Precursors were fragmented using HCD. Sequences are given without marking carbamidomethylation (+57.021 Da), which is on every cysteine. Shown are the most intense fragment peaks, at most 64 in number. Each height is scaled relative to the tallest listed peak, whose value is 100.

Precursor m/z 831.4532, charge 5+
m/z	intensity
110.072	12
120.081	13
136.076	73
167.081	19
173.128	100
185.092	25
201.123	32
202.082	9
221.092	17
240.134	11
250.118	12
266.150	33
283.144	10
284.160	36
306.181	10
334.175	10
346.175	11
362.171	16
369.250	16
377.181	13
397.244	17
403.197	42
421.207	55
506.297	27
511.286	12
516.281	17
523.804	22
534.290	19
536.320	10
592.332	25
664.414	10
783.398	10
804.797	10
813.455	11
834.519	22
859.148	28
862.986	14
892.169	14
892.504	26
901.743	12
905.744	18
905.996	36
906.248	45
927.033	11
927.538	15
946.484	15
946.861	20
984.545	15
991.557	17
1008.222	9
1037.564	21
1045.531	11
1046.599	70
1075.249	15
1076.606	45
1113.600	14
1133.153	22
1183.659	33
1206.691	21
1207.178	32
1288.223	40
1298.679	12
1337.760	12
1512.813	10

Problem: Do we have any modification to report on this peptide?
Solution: No, there is none to report.

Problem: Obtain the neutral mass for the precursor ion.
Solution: Applying (m/z − 1.00728) × 5 yields 4152.230 Da.

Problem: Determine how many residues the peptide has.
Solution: It has 37 residues.

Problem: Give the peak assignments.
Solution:
* 110.072 = Imm-H
* 120.081 = Imm-F
* 136.076 = Imm-Y
* 167.081 = internal-PS-18
* 173.128 = a2
* 185.092 = internal-PS
* 201.123 = b2
* 202.082 = internal-NS
* 221.092 = internal-YG
* 266.150 = internal-PSV-18
* 284.160 = internal-PSV
* 334.175 = internal-IYG
* 346.175 = b3-18
* 377.181 = internal-NYV
* 397.244 = internal-IPSV
* 403.197 = b4-18
* 421.207 = b4
* 506.297 = a5
* 511.286 = internal-PSVIN
* 516.281 = b5-18
* 523.804 = y9(2+)
* 534.290 = b5
* 536.320 = y4
* 592.332 = y10(2+)
* 664.414 = y5
* 804.797 = y21(3+)
* 813.455 = y14(2+)
* 834.519 = y7
* 859.148 = y22(3+)
* 862.986 = y15(2+)
* 892.169 = y23(3+)
* 892.504 = y23(3+) M+1
* 927.033 = y16(2+)
* 927.538 = y16(2+) M+1
* 984.545 = y25(3+)
* 991.557 = y17(2+)
* 1008.222 = y26(3+)
* 1046.599 = y9
* 1075.249 = y28(3+)
* 1076.606 = y19(2+)
* 1113.600 = b11-18
* 1133.153 = y20(2+)
* 1183.659 = y10
* 1206.691 = y21(2+)
* 1288.223 = y22(2+)
* 1298.679 = y11
* 1337.760 = y23(2+)
* 1512.813 = y13

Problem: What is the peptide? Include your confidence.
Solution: SIYGIPSVINSANYVYFLGLEKVLTLDHPDAVKLFTR
Estimated probability: 99%
Lower-ranked matches: none